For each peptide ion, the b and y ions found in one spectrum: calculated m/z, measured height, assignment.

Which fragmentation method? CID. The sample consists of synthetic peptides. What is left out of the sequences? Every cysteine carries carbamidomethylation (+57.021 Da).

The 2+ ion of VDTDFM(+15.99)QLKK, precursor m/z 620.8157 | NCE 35
215.103/40 = b2
275.208/30 = y2
316.150/20 = b3
332.197/10 = y5^2+
388.292/20 = y3
405.731/110 = y6^2+
431.177/70 = b4
463.244/30 = y7^2+
513.768/999 = y8^2+
516.350/30 = y4
571.282/250 = y9^2+
578.246/20 = b5
663.386/60 = y5
725.281/10 = b6
810.454/220 = y6
853.340/20 = b7
925.481/70 = y7
966.424/70 = b8
1026.529/90 = y8
1094.519/40 = b9
1141.556/20 = y9

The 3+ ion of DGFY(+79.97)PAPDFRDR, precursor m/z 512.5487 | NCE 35
175.119/30 = y1
297.161/370 = y4^2+
320.124/50 = b3
354.675/20 = y5^2+
403.201/90 = y6^2+
438.720/30 = y7^2+
446.247/10 = y3
487.246/999 = y8^2+
563.154/150 = b4
593.315/10 = y4
608.761/480 = y9^2+
681.264/30 = b11^2+
682.295/60 = y10^2+
708.342/30 = y5
731.244/10 = b6
943.323/60 = b8

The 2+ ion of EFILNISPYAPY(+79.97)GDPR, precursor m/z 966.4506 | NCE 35
272.172/70 = y2
390.202/50 = b3
503.286/40 = b4
601.748/60 = y10^2+
617.329/110 = b5
687.250/50 = y5
715.311/20 = y12^2+
730.413/300 = b6
771.853/70 = y13^2+
784.303/739 = y6
817.445/220 = b7
828.395/40 = y14^2+
855.340/330 = y7
914.498/10 = b8
1018.403/270 = y8
1077.562/100 = b9
1115.456/999 = y9
1148.599/300 = b10
1202.488/979 = y10
1315.572/130 = y11
1429.615/180 = y12
1488.681/10 = b12
1542.699/40 = y13
1660.729/180 = b14

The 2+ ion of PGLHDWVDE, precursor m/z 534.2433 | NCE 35
203.116/10 = b4^2+
263.087/220 = y2
353.669/60 = b6^2+
362.156/40 = y3
403.203/90 = b7^2+
405.224/110 = b4
457.206/20 = y7^2+
460.717/999 = b8^2+
485.717/20 = y8^2+
520.251/190 = b5
548.235/90 = y4
663.262/270 = y5
706.331/160 = b6
800.321/20 = y6
805.399/529 = b7
920.426/190 = b8

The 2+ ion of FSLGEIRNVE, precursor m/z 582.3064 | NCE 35
235.108/80 = b2
247.129/40 = y2
348.192/20 = b3
361.172/20 = y3
402.224/10 = b7^2+
405.213/30 = b4
408.714/10 = y7^2+
459.246/100 = b8^2+
465.256/440 = y8^2+
508.780/999 = b9^2+
517.273/420 = y4
534.256/200 = b5
630.357/430 = y5
647.340/90 = b6
759.400/160 = y6
803.441/120 = b7
816.421/659 = y7
917.484/110 = b8
929.505/300 = y8
1016.537/290 = y9

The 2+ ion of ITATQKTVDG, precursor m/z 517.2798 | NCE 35
191.066/230 = y2
215.139/310 = b2
286.176/10 = b3
290.135/30 = y3
372.716/40 = b7^2+
374.695/10 = y7^2+
387.224/80 = b4
391.182/30 = y4
410.214/90 = y8^2+
422.250/40 = b8^2+
460.738/90 = y9^2+
479.764/999 = b9^2+
643.377/50 = b6
647.336/220 = y6
744.425/200 = b7
748.384/290 = y7
819.421/959 = y8
843.493/699 = b8
920.468/110 = y9

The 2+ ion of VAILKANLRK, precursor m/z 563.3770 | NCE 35
171.113/50 = b2
263.192/30 = b5^2+
284.197/220 = b3
298.710/10 = b6^2+
301.193/10 = y5^2+
303.214/200 = y2
355.732/40 = b7^2+
365.240/90 = y6^2+
397.281/70 = b4
412.274/50 = b8^2+
416.298/190 = y3
421.782/320 = y7^2+
478.324/999 = y8^2+
490.324/210 = b9^2+
513.843/490 = y9^2+
525.376/40 = b5
530.341/30 = y4
596.413/10 = b6
601.378/40 = y5
710.456/110 = b7
729.473/539 = y6
823.540/130 = b8
842.557/340 = y7
955.641/130 = y8
979.641/240 = b9
1026.678/20 = y9